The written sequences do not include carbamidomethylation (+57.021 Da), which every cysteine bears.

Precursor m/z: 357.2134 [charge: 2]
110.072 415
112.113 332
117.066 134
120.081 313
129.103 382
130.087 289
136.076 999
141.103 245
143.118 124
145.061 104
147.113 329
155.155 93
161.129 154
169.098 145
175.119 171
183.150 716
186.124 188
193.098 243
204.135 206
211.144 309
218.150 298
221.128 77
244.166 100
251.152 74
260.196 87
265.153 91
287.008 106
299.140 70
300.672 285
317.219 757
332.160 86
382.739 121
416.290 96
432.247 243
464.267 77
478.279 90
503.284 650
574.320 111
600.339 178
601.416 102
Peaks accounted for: 147.113 (y1+), 218.150 (y2+), 317.219 (y3+), 432.247 (y4+), 503.284 (y5+), 600.339 (y6+), 300.672 (y6++), 211.144 (b2+), 129.103 (y1-H2O+), 130.087 (y1-NH3+), 183.150 (a2+), 141.103 (internal-PA-CO), 169.098 (internal-PA)
Proposed peptide: LPADVAK (50%); alternatively IPADVAK (50%)
These differ only by I and L, which have the same mass.

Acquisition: Sample details: organism: Gallus gallus; fraction: high-pH fraction 7. For digestion, trypsin was used. The mass spectrometer used was Q Exactive, with HCD as the fragmentation method.